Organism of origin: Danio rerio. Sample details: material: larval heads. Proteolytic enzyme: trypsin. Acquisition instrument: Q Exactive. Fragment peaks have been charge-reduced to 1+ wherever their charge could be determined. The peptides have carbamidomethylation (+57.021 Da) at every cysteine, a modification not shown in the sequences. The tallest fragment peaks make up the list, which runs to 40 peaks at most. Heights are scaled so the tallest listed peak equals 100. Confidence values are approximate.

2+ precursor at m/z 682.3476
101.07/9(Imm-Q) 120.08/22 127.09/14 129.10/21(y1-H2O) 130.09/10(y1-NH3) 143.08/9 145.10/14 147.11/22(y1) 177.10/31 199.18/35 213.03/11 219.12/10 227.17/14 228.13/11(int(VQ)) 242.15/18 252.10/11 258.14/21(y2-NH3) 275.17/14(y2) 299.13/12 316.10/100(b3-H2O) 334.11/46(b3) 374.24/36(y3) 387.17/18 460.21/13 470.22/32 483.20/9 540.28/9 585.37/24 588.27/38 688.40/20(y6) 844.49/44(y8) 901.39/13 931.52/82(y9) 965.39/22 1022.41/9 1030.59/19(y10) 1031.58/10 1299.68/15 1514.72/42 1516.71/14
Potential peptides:
#1 EGM[Oxidation]VSGVNTVVQK, very high, 99%
Mods: oxidation on M3; Chemical formula: C56H98N16O21S; Monoisotopic mass: 1362.6813 Da; Intensity explained: 49%; Cleavages seen: 7 of 12; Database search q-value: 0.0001; Precursor neutral mass: 1362.681 Da